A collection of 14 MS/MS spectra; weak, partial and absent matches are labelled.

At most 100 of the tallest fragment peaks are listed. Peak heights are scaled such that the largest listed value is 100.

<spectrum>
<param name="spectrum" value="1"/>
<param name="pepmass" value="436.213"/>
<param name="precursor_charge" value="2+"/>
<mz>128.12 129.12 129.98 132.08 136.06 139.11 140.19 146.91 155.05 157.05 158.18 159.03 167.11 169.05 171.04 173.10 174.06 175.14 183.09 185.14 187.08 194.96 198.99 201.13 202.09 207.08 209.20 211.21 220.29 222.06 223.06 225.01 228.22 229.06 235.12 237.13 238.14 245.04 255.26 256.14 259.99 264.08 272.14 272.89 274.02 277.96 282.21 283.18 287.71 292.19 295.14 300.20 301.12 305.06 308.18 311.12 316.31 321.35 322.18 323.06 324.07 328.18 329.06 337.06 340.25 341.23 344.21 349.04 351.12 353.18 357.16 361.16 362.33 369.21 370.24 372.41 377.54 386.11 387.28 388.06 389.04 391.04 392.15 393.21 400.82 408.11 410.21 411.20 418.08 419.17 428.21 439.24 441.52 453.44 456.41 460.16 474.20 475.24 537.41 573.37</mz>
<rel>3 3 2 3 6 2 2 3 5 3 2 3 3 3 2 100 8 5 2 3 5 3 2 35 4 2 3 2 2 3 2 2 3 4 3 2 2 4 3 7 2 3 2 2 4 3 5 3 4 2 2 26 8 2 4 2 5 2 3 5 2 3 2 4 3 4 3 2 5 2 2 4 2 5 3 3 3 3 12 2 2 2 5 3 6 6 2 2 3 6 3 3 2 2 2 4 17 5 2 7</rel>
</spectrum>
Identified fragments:
y1: 132.08
b2: 201.13
b2-18: 183.09
b3-18: 282.21
b4-18: 369.21
a2: 173.10
b3 or y3-98: 300.20
b4 or y4-98: 387.28
b5 or y5-98: 474.20
Ranking:
  SLVSSVS[+79.9663]L - 0.50
  SLVSS[+79.9663]VSL - 0.40
Same sequence; the site is what is uncertain.
Neutral mass: 870.411 Da

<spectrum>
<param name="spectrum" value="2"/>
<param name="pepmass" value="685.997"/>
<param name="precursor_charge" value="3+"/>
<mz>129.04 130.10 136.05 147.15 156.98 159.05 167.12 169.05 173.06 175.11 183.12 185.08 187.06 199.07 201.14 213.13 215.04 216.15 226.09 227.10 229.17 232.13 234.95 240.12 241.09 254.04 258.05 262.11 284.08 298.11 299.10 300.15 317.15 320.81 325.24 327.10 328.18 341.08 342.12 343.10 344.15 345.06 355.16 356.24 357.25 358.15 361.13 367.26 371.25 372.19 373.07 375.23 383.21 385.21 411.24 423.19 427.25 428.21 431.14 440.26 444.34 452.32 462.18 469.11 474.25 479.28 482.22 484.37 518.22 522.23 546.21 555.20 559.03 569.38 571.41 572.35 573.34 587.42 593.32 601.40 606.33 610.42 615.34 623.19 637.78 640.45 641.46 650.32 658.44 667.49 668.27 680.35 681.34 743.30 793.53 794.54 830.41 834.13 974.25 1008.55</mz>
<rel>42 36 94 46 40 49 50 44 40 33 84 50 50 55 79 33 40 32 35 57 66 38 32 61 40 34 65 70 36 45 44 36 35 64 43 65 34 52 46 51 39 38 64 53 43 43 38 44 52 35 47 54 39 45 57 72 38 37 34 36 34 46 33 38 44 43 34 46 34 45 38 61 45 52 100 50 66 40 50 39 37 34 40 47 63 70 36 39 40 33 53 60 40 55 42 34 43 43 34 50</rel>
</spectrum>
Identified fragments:
y1: 175.11
y2: 262.11
y3: 375.23
y4: 474.25
y5: 571.41
b3: 232.13
b5: 444.34
b6: 573.34
y5 M+1: 572.35
Ranking:
  SGSIVELLAGGGSSCS[+79.9663]PVLSR - 0.65
  SGSIVELLAGGGSS[+79.9663]CSPVLSR - 0.25
  SGSIVELLAGGGS[+79.9663]SCSPVLSR - 0.10
Same sequence; the site is what is uncertain.
Neutral mass: 2054.969 Da

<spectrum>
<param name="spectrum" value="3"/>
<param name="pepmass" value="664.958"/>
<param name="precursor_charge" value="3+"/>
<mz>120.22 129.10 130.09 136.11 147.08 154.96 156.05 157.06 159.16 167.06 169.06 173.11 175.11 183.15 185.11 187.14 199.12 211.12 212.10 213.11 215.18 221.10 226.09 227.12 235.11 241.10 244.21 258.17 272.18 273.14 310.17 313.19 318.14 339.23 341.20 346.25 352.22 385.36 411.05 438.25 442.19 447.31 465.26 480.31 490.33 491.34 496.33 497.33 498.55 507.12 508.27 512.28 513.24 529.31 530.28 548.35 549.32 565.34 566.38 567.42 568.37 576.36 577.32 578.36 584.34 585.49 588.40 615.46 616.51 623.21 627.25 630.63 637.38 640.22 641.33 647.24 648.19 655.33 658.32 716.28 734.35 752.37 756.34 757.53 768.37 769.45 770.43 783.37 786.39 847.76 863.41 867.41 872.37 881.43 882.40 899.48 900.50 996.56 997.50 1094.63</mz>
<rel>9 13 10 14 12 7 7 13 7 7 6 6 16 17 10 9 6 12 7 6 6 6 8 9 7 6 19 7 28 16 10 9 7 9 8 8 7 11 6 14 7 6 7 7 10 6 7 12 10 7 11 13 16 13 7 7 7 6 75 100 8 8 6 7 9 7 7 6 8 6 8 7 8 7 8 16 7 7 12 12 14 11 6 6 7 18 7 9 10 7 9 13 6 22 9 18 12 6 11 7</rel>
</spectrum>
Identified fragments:
y1: 147.08
y2: 244.21
y3: 411.05
y5: 627.25
y8: 997.50
y9: 1094.63
b2: 227.12
b4: 465.26
b7: 752.37
y1-18: 129.10
y3-98: 313.19
y4-98: 442.19
y5-98: 529.31
y6-98: 658.32
y7-98: 786.39
b3-18: 346.25
b6-18: 647.24
b7-18: 734.35
a2: 199.12
a5: 566.38
b8 or y8-98: 899.48
imm. F: 120.22
b6-18 M+1: 648.19
Ranking:
  EPHTEASFPLQESES[+79.9663]PK - 0.98
Neutral mass: 1991.852 Da

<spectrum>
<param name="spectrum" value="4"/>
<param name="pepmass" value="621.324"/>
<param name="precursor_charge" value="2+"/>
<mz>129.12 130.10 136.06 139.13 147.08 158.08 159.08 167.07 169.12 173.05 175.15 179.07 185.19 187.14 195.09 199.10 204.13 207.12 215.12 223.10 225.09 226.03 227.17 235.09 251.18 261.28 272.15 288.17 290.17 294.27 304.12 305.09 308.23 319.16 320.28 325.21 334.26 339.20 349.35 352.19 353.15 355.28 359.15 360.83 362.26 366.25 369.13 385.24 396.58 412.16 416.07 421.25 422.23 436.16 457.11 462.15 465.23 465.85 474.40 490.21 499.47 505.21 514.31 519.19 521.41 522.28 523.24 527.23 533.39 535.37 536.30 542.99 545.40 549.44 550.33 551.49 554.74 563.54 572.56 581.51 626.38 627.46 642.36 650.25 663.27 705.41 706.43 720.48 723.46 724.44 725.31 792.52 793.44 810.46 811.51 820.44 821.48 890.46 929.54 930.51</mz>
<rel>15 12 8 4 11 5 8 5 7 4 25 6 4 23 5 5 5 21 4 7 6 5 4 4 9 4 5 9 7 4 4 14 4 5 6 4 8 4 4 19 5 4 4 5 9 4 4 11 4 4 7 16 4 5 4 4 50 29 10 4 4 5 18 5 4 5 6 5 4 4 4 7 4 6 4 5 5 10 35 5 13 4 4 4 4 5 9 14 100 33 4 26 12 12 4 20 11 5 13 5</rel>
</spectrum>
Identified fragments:
y1: 175.15
y2: 288.17
y5: 626.38
y6: 723.46
y6(2+): 362.26
y7: 890.46
y8(2+): 514.31
b2: 215.12
b3: 352.19
b4: 519.19
y6-17: 706.43
y7-98: 792.52
y8-98: 929.54
y8-98(2+): 465.23
b3-18: 334.26
b4-98: 421.25
a2: 187.14
precursor-98(2+): 572.56
b3 M+1: 353.15
b4-98 M+1: 422.23
y5 M+1: 627.46
y6 M+1: 724.44
y7-98 M+1: 793.44
y8-98 M+1: 930.51
Ranking:
  TLHS[+79.9663]PPLQLR - 0.99
Neutral mass: 1240.633 Da

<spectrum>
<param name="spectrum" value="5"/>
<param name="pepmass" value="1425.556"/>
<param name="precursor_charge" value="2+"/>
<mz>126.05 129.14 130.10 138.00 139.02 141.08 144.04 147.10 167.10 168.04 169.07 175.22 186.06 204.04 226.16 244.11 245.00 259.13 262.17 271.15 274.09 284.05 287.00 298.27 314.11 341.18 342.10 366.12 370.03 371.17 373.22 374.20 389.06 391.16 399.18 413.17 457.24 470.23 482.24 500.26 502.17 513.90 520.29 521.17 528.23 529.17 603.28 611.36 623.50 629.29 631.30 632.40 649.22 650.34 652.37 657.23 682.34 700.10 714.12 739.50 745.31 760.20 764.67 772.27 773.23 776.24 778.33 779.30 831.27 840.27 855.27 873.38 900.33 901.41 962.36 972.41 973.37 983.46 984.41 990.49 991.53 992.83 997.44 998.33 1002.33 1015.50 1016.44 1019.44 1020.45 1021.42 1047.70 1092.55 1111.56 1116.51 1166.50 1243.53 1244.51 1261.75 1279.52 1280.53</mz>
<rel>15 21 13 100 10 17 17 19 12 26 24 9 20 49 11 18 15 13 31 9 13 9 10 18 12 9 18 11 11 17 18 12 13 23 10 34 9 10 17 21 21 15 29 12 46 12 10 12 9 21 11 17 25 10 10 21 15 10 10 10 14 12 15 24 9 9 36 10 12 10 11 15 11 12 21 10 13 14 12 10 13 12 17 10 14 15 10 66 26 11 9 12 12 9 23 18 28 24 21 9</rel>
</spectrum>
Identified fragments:
y1: 147.10
y2: 262.17
y3: 391.16
y4: 520.29
y5: 649.22
y6: 778.33
b2: 129.14
b12: 1244.51
y2-18: 244.11
y3-18: 373.22
y5-18: 631.30
y8-98: 962.36
y9-98: 1019.44
y10-98: 1166.50
y11-98: 1279.52
b10-18: 983.46
b11-18: 1111.56
a10: 973.37
y4 M+1: 521.17
y5 M+1: 650.34
y6 M+1: 779.30
y9-98 M+1: 1020.45
y11-98 M+1: 1280.53
Ranking:
  GATPAEDDEDKDIDLFGS[+79.9663]DEEEEDK picked at isotope +1 - 0.95
Neutral mass: 2849.097 Da (M+1 peak)

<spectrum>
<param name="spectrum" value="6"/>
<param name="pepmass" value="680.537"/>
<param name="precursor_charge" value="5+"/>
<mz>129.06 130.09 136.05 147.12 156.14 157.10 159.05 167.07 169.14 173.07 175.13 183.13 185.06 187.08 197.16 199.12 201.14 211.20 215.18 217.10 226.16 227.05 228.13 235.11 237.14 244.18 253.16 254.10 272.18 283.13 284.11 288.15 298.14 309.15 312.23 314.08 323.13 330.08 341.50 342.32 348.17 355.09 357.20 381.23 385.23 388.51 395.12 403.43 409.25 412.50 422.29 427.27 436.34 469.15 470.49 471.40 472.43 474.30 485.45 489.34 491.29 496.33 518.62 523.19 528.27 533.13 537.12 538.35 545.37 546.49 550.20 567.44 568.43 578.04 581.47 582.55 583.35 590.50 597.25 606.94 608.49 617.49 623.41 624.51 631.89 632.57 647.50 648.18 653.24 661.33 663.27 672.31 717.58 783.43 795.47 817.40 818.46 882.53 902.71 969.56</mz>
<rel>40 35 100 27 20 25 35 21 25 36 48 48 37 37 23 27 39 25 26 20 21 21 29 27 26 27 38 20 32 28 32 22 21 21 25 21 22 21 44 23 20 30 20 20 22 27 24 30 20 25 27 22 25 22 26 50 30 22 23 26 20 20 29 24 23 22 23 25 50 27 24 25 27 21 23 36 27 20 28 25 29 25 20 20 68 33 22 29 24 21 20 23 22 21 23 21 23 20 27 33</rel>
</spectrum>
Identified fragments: no ion series assigned
Ranking: unassigned
Neutral mass: 3397.649 Da

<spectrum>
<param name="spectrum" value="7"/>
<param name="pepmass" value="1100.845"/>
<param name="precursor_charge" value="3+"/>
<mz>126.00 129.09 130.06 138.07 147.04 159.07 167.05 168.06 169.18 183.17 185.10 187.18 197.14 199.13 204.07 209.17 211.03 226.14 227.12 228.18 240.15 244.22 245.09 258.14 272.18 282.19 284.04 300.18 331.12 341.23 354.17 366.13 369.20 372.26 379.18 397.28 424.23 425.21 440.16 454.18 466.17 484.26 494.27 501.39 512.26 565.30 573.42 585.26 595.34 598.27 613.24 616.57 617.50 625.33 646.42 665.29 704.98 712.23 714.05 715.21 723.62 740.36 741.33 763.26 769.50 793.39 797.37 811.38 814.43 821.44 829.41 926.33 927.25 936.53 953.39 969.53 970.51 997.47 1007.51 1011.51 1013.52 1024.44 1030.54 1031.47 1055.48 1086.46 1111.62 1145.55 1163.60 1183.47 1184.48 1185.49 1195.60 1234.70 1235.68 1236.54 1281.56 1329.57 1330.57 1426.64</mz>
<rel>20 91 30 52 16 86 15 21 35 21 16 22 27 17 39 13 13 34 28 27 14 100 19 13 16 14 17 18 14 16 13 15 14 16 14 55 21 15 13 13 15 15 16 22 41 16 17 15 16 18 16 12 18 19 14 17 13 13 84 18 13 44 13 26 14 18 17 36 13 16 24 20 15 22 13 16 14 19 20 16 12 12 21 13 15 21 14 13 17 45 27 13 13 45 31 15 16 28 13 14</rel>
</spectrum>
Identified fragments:
y1: 147.04
y2: 244.22
y3: 372.26
y4: 501.39
y20(2+): 1183.47
b4: 424.23
b11: 1163.60
b12: 1234.70
y1-18: 129.09
y2-18: 226.14
y7-98: 814.43
y8-17: 1024.44
y12-98: 1329.57
y13-98: 1426.64
y9-98 or b10-18: 1030.54
imm. W: 159.07
b12 M+1: 1235.68
Ranking:
  KVPVPEGLDLDAWINEPPSDSES[+79.9663]EDEKPK - 0.85
  KVPVPEGLDLDAWINEPPSDS[+79.9663]ESEDEKPK - 0.10
Same sequence; the site is what is uncertain.
Neutral mass: 3299.513 Da

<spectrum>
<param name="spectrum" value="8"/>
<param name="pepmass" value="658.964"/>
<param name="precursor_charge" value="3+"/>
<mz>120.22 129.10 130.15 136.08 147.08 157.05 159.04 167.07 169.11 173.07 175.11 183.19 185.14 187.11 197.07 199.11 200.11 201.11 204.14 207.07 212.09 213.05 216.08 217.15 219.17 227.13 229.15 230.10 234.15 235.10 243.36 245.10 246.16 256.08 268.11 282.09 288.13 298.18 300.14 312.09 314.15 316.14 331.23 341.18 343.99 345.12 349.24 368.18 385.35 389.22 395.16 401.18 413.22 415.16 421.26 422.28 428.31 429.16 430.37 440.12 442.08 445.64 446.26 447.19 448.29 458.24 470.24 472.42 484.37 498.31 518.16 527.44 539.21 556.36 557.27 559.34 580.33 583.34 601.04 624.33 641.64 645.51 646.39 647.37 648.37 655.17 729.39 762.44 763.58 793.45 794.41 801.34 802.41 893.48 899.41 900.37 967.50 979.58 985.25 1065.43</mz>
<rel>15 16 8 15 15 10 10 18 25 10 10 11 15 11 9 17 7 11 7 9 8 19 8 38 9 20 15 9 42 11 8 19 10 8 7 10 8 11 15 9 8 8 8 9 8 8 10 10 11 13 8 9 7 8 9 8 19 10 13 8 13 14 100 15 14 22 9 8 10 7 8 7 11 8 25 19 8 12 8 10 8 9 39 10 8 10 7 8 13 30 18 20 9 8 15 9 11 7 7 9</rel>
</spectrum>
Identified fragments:
y1: 147.08
y2: 234.15
y3: 349.24
y4: 446.26
y5: 559.34
y6: 646.39
y7: 793.45
y9: 979.58
b2: 245.10
b4: 401.18
b8: 899.41
y1-18: 129.10
y2-18: 216.08
y3-18: 331.23
b2-18: 227.13
b5-98: 470.24
b8-98: 801.34
b10-18: 1065.43
a2: 217.15
a3: 316.14
imm. F: 120.22
y4 M+1: 447.19
y6 M+1: 647.37
y7 M+1: 794.41
b8-98 M+1: 802.41
b8 M+1: 900.37
Ranking:
  IMVGS[+79.9663]TDDPSVFSLPDSK - 0.55
  IMVGST[+79.9663]DDPSVFSLPDSK - 0.35
  IMVGSTDDPS[+79.9663]VFSLPDSK - 0.05
Same sequence; the site is what is uncertain.
Neutral mass: 1973.870 Da

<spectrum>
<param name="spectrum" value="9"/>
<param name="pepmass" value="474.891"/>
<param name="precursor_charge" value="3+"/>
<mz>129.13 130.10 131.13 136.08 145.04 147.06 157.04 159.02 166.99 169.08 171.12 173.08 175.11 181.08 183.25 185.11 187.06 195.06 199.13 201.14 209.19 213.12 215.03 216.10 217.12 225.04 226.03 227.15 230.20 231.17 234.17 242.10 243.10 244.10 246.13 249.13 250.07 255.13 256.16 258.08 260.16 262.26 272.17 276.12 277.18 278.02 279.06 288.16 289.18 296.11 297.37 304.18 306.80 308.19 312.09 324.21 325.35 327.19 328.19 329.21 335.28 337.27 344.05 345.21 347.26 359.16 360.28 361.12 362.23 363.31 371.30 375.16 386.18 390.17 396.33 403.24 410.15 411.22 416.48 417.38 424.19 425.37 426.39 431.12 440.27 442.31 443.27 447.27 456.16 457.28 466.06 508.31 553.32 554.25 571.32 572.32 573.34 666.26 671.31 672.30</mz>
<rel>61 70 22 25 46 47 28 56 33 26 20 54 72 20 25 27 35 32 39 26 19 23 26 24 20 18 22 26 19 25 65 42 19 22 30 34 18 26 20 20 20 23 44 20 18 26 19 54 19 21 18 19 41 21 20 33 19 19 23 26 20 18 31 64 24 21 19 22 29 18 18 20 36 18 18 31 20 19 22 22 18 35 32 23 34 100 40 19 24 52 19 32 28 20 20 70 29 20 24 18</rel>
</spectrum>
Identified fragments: no ion series assigned
Ranking: no peptide assigned
Neutral mass: 1421.651 Da

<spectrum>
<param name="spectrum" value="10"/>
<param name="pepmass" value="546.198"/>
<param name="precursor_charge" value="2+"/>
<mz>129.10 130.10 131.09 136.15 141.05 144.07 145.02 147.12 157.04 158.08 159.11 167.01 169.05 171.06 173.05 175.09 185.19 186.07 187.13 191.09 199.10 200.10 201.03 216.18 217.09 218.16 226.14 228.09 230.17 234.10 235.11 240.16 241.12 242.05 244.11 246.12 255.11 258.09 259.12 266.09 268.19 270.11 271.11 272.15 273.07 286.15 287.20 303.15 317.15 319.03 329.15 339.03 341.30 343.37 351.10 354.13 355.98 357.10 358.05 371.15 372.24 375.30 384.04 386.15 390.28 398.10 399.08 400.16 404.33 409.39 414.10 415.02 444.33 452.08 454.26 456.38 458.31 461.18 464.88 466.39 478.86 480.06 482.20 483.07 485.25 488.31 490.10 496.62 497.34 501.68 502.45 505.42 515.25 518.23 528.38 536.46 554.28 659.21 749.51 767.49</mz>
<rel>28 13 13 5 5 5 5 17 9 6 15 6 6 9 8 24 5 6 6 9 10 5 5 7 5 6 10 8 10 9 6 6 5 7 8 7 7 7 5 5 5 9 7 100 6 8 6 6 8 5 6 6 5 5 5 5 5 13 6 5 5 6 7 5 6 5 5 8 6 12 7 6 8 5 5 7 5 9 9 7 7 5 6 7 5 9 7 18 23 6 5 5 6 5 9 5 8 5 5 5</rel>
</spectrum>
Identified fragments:
y2: 191.09
b2: 159.11
b3: 246.12
b4: 375.30
y2-18: 173.05
y3-18: 230.17
y4-98: 317.15
y6-98: 461.18
b2-18: 141.05
b3-18: 228.09
b4-18: 357.10
b5-18: 444.33
b6-18: 515.25
a3: 218.16
precursor-98(2+): 497.34
Ranking:
  SASESAGSS[+79.9663]GTA - 0.55
  SASESAGSSGT[+79.9663]A - 0.25
  SASESAGS[+79.9663]SGTA - 0.10
  SASES[+79.9663]AGSSGTA - 0.05
Same sequence; the site is what is uncertain.
Neutral mass: 1090.381 Da

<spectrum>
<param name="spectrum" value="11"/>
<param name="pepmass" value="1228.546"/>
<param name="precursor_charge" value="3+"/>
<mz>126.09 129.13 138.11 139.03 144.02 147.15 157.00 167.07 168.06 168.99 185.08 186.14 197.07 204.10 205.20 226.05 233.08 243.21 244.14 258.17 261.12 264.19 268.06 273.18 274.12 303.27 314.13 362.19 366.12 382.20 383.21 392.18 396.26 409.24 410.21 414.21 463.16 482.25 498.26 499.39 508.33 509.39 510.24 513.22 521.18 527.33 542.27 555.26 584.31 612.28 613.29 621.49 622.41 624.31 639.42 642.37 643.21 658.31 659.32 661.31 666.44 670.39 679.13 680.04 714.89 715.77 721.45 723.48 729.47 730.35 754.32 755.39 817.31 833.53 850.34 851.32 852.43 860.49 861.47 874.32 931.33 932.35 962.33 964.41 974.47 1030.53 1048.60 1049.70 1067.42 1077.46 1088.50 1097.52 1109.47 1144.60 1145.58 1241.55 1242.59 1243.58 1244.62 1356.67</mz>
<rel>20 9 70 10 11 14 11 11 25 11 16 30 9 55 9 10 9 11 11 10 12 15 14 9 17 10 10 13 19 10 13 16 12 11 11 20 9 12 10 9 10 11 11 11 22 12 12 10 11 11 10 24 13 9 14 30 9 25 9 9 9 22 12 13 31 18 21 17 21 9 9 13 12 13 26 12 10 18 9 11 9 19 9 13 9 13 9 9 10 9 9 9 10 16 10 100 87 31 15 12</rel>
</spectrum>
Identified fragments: no ion series assigned
Ranking: no confident match
Neutral mass: 3682.616 Da

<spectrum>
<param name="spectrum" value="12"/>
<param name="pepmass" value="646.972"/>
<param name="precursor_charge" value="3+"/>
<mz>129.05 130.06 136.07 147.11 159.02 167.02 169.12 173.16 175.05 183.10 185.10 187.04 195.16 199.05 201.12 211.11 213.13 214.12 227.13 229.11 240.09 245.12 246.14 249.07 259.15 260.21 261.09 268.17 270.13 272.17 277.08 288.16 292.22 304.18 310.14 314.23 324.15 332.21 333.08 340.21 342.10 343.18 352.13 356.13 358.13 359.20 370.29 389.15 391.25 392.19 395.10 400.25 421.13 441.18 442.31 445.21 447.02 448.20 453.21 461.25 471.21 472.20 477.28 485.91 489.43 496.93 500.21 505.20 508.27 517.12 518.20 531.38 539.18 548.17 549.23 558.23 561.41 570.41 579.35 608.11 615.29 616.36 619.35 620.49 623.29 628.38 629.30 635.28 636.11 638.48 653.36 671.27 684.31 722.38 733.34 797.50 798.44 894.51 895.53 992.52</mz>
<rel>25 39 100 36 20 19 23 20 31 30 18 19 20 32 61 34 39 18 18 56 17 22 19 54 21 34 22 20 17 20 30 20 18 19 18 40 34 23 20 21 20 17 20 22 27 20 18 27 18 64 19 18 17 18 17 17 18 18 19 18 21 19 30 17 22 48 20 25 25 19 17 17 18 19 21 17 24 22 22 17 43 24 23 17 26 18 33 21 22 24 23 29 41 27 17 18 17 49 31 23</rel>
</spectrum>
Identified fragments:
y1: 147.11
y2: 260.21
y3: 389.15
y5: 615.29
y8: 992.52
y8(2+): 496.93
y11(2+): 653.36
b2: 277.08
b3: 392.19
b4: 505.20
b10(2+): 579.35
y6-98: 684.31
y7-98: 797.50
b2-18: 259.15
a2: 249.07
a4: 477.28
imm. Y: 136.07
Ranking:
  YIDLEPDTPLS[+79.9663]PEELK - 0.99
Neutral mass: 1937.894 Da

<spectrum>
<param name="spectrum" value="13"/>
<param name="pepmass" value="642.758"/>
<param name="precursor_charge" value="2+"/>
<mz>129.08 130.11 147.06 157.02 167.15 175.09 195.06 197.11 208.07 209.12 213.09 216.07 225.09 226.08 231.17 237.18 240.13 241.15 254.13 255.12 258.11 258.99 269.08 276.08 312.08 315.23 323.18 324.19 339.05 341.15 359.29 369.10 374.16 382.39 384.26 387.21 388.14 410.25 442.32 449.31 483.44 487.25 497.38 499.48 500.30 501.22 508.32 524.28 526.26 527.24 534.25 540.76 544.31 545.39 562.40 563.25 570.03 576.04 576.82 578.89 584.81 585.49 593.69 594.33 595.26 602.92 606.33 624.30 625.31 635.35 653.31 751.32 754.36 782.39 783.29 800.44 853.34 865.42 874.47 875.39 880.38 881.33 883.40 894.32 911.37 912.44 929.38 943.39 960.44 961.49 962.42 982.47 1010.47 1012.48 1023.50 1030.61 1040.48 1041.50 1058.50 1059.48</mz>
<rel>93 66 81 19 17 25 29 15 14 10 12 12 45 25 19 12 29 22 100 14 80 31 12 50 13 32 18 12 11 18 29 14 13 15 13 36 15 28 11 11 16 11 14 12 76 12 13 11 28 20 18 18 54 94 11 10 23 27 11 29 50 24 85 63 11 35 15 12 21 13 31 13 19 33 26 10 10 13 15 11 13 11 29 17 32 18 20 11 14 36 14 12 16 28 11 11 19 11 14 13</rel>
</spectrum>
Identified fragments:
y1: 147.06
y2: 276.08
y4: 534.25
b2: 254.13
b3: 341.15
b4: 508.32
b7: 751.32
b8: 880.38
b2-17: 237.18
b3-18: 323.18
b4-98: 410.25
b6-98: 524.28
b7-98: 653.31
b8-98: 782.39
b9-98: 911.37
b10-98: 1040.48
a1 or y1-18: 129.08
precursor-98(2+): 593.69
b9-98 M+1: 912.44
b10-98 M+1: 1041.50
Ranking:
  RPSS[+79.9663]GGEEEEK - 0.90
  RPS[+79.9663]SGGEEEEK - 0.10
Same sequence; the site is what is uncertain.
Neutral mass: 1283.501 Da

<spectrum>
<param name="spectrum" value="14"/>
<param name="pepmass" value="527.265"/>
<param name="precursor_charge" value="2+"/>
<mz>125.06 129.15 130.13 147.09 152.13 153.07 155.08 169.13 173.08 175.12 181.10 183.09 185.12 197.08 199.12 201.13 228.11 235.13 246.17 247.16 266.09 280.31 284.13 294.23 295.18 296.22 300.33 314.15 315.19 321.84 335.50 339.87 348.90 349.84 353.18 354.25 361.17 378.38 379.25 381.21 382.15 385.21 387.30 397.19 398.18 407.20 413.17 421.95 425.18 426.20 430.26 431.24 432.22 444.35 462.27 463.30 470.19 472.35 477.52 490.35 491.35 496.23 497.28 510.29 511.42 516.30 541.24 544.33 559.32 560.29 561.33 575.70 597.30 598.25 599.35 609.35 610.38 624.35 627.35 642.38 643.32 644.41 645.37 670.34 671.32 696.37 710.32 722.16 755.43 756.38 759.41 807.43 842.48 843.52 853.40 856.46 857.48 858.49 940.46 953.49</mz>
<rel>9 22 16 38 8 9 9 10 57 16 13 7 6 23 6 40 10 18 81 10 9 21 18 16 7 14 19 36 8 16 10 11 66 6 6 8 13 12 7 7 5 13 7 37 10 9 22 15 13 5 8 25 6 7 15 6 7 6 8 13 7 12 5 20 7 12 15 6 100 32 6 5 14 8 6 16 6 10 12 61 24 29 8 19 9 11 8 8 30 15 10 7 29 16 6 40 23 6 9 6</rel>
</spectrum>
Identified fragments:
y1: 147.09
y2: 246.17
y3: 361.17
y4: 462.27
y5: 559.32
y5(2+): 280.31
y7: 853.40
y8: 940.46
b2: 201.13
b3: 314.15
y4-18: 444.35
y5-18: 541.24
y6-98: 642.38
y7-98: 755.43
y8-98: 842.48
b2-18: 183.09
b3-18: 296.22
b4-98: 397.19
b7-98: 710.32
a2: 173.08
b4-98 M+1: 398.18
y5 M+1: 560.29
y6-98 M+1: 643.32
y7-98 M+1: 756.38
y8-98 M+1: 843.52
Ranking:
  LSLT[+79.9663]PTDVK - 0.99
Neutral mass: 1052.515 Da

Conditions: The sample was obtained from Mus musculus. Data acquired on Orbitrap Fusion Lumos. Fragment m/z values are accurate only to about 0.5.